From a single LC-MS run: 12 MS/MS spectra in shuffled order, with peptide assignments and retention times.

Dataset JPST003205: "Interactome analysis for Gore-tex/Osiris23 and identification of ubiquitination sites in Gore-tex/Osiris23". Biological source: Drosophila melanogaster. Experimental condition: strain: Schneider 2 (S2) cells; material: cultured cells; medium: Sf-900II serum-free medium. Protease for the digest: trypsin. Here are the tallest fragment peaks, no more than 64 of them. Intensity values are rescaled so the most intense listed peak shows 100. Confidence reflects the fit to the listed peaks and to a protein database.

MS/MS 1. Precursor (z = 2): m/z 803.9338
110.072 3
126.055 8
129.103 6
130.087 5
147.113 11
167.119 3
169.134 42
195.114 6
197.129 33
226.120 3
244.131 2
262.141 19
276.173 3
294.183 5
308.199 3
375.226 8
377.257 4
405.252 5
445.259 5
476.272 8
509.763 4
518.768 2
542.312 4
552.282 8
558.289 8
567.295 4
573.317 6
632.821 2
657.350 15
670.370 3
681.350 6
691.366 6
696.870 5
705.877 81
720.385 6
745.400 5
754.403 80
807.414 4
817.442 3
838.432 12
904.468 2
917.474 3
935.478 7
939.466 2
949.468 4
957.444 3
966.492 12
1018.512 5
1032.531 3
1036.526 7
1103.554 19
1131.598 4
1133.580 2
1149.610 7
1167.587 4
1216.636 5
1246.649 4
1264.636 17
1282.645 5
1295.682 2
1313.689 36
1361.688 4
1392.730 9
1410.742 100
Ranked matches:
1) VPPPIHQFSQTLDK: 99%
Fragment matches:
110.072  imm(H)
129.103  y1-18
130.087  y1-17
147.113  y1
167.119  internal PP-28
169.134  a2
195.114  internal PP
197.129  b2
244.131  y2-18
262.141  y2
276.173  b3-18
294.183  b3
308.199  internal PPI
375.226  y3
405.252  internal PPPI
445.259  internal PPIH
476.272  y4
542.312  internal PPPIH
552.282  y9(2+)
573.317  internal PPIHQ
657.350  y11(2+)
670.370  internal PPPIHQ
691.366  y6
696.870  y12-18(2+)
705.877  y12(2+)
720.385  internal PPIHQF
745.400  y13-18(2+)
754.403  y13(2+)
838.432  y7
949.468  y8-17
966.492  y8
1103.554  y9
1131.598  b10
1216.636  y10
1295.682  y11-18
1313.689  y11
1392.730  y12-18
1410.742  y12
RT (min): 30.6

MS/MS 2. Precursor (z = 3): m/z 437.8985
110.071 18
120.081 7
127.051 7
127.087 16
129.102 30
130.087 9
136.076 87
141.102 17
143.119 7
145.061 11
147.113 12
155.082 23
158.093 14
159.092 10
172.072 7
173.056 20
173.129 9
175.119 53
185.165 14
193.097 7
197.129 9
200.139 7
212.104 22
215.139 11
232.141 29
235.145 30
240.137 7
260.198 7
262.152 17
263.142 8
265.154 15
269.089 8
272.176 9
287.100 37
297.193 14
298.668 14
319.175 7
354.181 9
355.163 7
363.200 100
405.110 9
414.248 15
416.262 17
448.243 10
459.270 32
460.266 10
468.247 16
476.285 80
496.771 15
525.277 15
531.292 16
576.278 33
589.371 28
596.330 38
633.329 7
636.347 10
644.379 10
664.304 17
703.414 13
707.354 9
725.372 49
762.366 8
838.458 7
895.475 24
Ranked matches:
1) VYGPGIEHGQVR: 99%
Fragment matches:
110.071  imm(H)
136.076  imm(Y)
158.093  y1-17
175.119  y1
212.104  internal GPG
235.145  a2
263.142  b2
298.668  y5(2+)
354.181  y6-18(2+)
448.243  y8(2+)
459.270  y4
496.771  y9(2+)
525.277  y10(2+)
596.330  y5
707.354  y6-18
725.372  y6
838.458  y7
895.475  y8
RT (min): 21.5

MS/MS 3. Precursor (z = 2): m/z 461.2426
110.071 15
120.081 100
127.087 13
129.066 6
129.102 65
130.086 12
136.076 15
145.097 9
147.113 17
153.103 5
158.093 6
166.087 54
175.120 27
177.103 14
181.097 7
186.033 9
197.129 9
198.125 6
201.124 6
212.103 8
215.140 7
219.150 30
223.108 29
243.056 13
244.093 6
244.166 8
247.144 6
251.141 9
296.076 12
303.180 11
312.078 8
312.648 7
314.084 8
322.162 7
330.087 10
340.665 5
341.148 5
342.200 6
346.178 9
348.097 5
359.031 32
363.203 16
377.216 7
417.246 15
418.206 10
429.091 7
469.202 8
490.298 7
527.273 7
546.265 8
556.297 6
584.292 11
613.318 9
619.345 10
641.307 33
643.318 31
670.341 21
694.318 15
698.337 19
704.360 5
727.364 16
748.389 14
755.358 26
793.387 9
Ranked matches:
1) KVEFENR: 95%
Fragment matches:
120.081  imm(F)
158.093  y1-17
175.120  y1
418.206  y3
694.318  y5
793.387  y6
RT (min): 16.6

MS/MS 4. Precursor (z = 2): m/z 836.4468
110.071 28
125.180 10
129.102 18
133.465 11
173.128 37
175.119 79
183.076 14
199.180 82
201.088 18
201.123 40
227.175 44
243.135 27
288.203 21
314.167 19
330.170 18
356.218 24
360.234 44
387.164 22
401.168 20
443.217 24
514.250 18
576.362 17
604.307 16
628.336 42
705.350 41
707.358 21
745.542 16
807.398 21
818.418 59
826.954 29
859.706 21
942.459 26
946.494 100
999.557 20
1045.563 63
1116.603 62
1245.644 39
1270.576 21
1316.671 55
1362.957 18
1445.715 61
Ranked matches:
1) IIEAEAVQITEDGKR: 99%
Fragment matches:
175.119  y1
183.076  internal EA-18
199.180  a2
201.088  internal EA
227.175  b2
243.135  internal IE
356.218  b3
360.234  y3
401.168  internal EAEA
604.307  y5
705.350  y6
946.494  y8
1045.563  y9
1116.603  y10
1245.644  y11
1316.671  y12
1445.715  y13
RT (min): 28.7

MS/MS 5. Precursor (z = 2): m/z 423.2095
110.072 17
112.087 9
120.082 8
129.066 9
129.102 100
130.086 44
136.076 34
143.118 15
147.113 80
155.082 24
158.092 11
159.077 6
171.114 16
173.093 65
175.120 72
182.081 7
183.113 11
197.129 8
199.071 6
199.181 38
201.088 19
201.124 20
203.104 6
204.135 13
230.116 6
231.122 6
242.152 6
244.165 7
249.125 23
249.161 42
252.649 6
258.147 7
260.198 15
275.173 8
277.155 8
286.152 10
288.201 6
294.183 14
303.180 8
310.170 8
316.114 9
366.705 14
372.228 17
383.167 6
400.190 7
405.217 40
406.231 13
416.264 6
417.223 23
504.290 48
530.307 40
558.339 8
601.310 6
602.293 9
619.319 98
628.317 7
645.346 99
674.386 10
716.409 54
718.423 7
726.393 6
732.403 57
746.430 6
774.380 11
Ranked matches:
1) AEDLNQR: 99%
Fragment matches:
112.087  imm(R-17)
158.092  y1-17
173.093  a2
175.120  y1
201.088  b2
286.152  y2-17
303.180  y2
316.114  b3
417.223  y3
530.307  y4
774.380  y6
RT (min): 12.8

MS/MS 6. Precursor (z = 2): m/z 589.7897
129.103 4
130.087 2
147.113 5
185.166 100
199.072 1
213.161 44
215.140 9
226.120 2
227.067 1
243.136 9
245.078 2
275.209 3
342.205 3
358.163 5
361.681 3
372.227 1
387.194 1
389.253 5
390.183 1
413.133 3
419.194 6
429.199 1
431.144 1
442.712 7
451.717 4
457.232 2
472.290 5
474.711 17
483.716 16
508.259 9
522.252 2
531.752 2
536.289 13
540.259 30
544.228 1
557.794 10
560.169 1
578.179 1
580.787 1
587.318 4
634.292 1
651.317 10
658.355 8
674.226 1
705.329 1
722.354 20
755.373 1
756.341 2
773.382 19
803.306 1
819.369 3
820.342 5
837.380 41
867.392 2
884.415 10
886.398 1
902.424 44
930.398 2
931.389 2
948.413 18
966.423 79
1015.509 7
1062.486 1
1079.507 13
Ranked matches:
1) VLEDADM[Oxidation]NKK: 99%
Fragment matches:
129.103  y1-18
130.087  y1-17
147.113  y1
185.166  a2
213.161  b2
215.140  internal LE-28
227.067  internal ED-18
243.136  internal LE
245.078  internal ED
275.209  y2
342.205  b3
358.163  internal LED
361.681  y6(2+)
372.227  y3-17
387.194  y7-64(2+)
389.253  y3
390.183  internal M[Oxidation]NK
419.194  y7(2+)
429.199  internal LEDA
431.144  internal EDAD
451.717  y8-64(2+)
457.232  b4
472.290  y4-64
474.711  y8-18(2+)
483.716  y8(2+)
508.259  y9-64(2+)
536.289  y4
540.259  y9(2+)
557.794  p-64(2+)
580.787  p-18(2+)
587.318  y5-64
634.292  y5-17
651.317  y5
658.355  y6-64
705.329  y6-17
722.354  y6
773.382  y7-64
819.369  y7-18
837.380  y7
902.424  y8-64
948.413  y8-18
966.423  y8
1015.509  y9-64
1062.486  y9-17
1079.507  y9
RT (min): 13.3

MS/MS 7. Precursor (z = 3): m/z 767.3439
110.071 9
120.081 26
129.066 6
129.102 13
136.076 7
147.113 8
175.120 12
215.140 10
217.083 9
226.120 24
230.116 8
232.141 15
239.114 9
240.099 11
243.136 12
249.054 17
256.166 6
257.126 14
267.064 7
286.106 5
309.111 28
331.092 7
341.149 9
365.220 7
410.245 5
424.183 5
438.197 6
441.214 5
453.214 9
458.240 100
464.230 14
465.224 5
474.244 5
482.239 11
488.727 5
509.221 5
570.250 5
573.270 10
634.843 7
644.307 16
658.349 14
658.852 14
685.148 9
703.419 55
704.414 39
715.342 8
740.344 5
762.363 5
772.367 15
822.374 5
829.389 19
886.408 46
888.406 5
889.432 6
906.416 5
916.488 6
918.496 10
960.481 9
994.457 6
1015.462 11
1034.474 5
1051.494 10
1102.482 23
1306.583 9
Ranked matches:
1) QQPQPDQTAGFSEGGGAADPEGR: 99%
Fragment matches:
120.081  imm(F)
129.066  internal AG
175.120  y1
217.083  internal SE
226.120  internal QP
230.116  internal QT
232.141  y2
239.114  b2-18
240.099  b2-17
257.126  b2
341.149  internal QPD
441.214  y4-17
458.240  y4
464.230  b4-18
482.239  b4
573.270  y5
644.307  y6
715.342  y7
772.367  y8
822.374  b7
829.389  y9
886.408  y10
906.416  b8-17
994.457  b9
1015.462  y11
1034.474  b10-17
1051.494  b10
1102.482  y12
1306.583  y14
RT (min): 24.0

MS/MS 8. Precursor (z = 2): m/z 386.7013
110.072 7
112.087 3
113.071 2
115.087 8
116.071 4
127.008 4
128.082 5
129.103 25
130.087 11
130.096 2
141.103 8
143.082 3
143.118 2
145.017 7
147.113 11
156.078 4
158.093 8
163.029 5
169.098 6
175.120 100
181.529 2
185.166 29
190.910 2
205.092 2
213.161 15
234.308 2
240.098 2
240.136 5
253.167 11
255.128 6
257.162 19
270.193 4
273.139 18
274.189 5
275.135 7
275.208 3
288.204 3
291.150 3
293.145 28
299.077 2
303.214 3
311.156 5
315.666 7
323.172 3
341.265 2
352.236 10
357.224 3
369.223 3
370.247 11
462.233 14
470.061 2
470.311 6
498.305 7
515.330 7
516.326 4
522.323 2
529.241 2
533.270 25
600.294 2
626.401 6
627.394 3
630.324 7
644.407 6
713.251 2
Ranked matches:
1) AAPAASER: 90%
Fragment matches:
112.087  imm(R-17)
115.087  a2
143.082  b2
158.093  y1-17
175.120  y1
240.136  b3
315.666  y6(2+)
462.233  y4
533.270  y5
630.324  y6
RT (min): 10.7

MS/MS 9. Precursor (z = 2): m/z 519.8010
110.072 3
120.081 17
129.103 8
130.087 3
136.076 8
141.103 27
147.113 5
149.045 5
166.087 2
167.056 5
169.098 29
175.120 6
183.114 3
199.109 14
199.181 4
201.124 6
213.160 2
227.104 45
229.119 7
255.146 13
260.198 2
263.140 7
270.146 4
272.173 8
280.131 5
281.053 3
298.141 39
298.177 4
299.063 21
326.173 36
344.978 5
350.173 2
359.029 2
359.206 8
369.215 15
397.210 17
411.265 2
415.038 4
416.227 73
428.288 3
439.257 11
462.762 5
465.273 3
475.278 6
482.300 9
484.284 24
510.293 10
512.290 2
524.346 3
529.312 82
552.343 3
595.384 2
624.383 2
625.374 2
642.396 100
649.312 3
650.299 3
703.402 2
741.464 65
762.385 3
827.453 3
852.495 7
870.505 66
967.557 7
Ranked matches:
1) APEVLLGSPR: 99%
Fragment matches:
141.103  a2
169.098  b2
175.120  y1
199.109  internal PE-28
201.124  internal EV-28
213.160  internal VL
227.104  internal PE
229.119  internal EV
255.146  y2-17
270.146  a3
272.173  y2
280.131  b3-18
298.141  b3
326.173  internal PEV
359.206  y3
369.215  a4
397.210  b4
416.227  y4
439.257  internal PEVL
475.278  y9-18(2+)
482.300  a5
484.284  y9(2+)
510.293  b5
512.290  y5-17
529.312  y5
552.343  internal PEVLL
624.383  y6-18
625.374  y6-17
642.396  y6
741.464  y7
852.495  y8-18
870.505  y8
967.557  y9
RT (min): 29.4

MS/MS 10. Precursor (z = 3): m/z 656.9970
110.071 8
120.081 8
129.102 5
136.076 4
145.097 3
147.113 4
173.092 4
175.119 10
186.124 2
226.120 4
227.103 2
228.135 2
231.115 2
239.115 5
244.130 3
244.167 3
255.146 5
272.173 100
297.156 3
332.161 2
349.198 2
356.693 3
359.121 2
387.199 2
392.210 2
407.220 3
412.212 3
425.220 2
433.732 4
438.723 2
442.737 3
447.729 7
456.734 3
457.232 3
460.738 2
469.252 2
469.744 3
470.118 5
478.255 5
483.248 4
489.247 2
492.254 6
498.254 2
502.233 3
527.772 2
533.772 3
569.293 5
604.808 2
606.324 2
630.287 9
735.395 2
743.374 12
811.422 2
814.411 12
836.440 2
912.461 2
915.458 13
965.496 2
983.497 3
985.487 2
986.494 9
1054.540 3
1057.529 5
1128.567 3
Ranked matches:
1) HTKPEFTAAATALQDDPR: 99%
Fragment matches:
110.071  imm(H)
120.081  imm(F)
145.097  internal TA-28
173.092  internal TA
175.119  y1
226.120  internal TAA-18
227.103  internal PE
239.115  b2
244.130  internal TAA
255.146  y2-17
272.173  y2
297.156  b5(2+)
349.198  b3-18
359.121  internal QDD
387.199  y3
412.212  b7-18(2+)
447.729  b8-18(2+)
456.734  b8(2+)
483.248  b9-18(2+)
492.254  b9(2+)
502.233  y4
527.772  b10(2+)
569.293  b11-18(2+)
604.808  b12-18(2+)
630.287  y5
743.374  y6
814.411  y7
912.461  b8
915.458  y8
965.496  b9-18
983.497  b9
986.494  y9
1054.540  b10
1057.529  y10
1128.567  y11
RT (min): 27.6

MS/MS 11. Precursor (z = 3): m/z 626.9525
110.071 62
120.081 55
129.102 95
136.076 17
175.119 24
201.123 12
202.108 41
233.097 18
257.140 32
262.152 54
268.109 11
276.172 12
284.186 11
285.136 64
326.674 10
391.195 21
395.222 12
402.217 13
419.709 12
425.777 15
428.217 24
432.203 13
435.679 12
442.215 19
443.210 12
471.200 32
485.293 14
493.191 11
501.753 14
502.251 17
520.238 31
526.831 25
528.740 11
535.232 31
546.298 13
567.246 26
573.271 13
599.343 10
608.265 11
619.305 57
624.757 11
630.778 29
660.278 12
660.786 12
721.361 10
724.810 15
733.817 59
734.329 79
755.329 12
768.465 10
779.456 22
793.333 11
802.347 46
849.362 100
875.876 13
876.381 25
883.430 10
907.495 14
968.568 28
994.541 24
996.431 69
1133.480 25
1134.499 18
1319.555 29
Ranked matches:
1) KFHFADHFDDVEESR: 99%
Fragment matches:
110.071  imm(H)
120.081  imm(F)
175.119  y1
257.140  internal FH-28
262.152  y2
276.172  b2
285.136  internal FH
391.195  y3
395.222  b3-18
432.203  internal FHF
442.215  b7(2+)
471.200  internal HFAD
520.238  y4
535.232  y13(3+)
567.246  y9(2+)
573.271  b9(2+)
619.305  y5
624.757  y10(2+)
630.778  b10(2+)
660.278  y11(2+)
660.786  y11(2+) 13C
724.810  y12-18(2+)
733.817  y12(2+)
734.329  y6
793.333  y13-18(2+)
802.347  y13(2+)
849.362  y7
875.876  y14(2+)
876.381  y14(2+) 13C
883.430  b7
996.431  y8
1133.480  y9
1319.555  y11
RT (min): 28.7

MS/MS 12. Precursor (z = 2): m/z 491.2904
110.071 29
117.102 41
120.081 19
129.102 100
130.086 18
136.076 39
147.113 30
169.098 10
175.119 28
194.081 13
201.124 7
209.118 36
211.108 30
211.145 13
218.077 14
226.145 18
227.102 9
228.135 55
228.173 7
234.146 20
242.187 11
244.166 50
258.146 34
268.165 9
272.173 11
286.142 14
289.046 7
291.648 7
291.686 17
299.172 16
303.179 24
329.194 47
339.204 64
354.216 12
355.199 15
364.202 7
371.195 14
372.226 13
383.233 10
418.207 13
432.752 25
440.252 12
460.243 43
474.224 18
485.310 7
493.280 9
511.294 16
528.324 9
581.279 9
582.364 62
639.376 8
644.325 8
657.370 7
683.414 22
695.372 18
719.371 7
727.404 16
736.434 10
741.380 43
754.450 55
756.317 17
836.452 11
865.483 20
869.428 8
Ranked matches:
1) VQATPLQPK: 99%
Fragment matches:
129.102  y1-18
130.086  y1-17
147.113  y1
211.108  b2-17
228.135  b2
244.166  y2
291.686  y5(2+)
299.172  b3
339.204  internal PLQ
354.216  y3-18
355.199  y3-17
372.226  y3
383.233  internal ATPL
432.752  y8-18(2+)
440.252  internal TPLQ
485.310  y4
582.364  y5
683.414  y6
736.434  y7-18
754.450  y7
865.483  y8-17
RT (min): 21.0